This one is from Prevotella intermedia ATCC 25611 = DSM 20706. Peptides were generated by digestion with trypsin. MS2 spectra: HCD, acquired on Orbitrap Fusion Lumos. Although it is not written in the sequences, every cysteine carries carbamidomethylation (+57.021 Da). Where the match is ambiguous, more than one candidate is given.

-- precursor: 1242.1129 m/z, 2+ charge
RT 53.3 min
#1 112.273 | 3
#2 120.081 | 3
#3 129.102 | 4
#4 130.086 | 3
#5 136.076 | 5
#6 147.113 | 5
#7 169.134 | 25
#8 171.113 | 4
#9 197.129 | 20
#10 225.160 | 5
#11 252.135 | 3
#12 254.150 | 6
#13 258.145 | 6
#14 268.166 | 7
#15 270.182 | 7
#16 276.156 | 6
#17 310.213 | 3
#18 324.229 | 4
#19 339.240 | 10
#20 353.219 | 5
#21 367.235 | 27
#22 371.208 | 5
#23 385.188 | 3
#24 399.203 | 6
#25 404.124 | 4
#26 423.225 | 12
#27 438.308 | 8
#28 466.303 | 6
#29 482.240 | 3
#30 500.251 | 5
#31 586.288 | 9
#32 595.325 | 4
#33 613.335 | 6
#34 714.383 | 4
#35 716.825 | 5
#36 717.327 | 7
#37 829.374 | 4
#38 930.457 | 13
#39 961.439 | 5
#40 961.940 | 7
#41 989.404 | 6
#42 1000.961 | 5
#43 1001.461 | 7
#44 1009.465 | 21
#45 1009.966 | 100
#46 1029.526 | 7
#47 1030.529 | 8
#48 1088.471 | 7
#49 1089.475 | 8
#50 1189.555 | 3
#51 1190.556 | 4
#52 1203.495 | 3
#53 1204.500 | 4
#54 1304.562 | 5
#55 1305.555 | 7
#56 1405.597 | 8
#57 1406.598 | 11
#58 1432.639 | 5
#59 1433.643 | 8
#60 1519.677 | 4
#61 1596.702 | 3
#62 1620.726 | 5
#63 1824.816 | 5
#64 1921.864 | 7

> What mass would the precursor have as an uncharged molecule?
Result 2482.211 Da; calc: (m/z − 1.00728) × 2.

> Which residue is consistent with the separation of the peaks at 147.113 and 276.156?
Gap 129.043: glutamate (E), residue mass 129.043.

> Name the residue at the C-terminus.
Lysine (K)

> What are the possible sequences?
IGVPVPPGFTITTDVCNEYFEK
Reliability: 0.99
Could also be: nothing close

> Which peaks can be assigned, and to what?
120.081 [immonium F] | 129.102 [y(1)-H2O] | 130.086 [y(1)-NH3] | 136.076 [immonium Y] | 147.113 [y(1)] | 171.113 [b(2)] | 252.135 [internal PPG] | 254.150 [internal GVP] | 258.145 [y(2)-H2O] | 270.182 [b(3)] | 276.156 [y(2)] | 339.240 [a(4)] | 353.219 [internal GVPV] | 367.235 [b(4)] | 399.203 [internal PPGF] | 404.124 [internal CNE] | 423.225 [y(3)] | 438.308 [a(5)] | 466.303 [b(5)] | 500.251 [internal PPGFT] | 586.288 [y(4)] | 595.325 [internal PVPPGF] | 613.335 [internal PPGFTI] | 829.374 [y(6)] | 989.404 [y(7)] | 1000.961 [y(17)-NH3++] | 1001.461 [y(17)-NH3++ 13C] | 1009.465 [y(17)++] | 1088.471 [y(8)] | 1089.475 [y(8) 13C] | 1203.495 [y(9)] | 1204.500 [y(9) 13C] | 1405.597 [y(11)] | 1406.598 [y(11) 13C]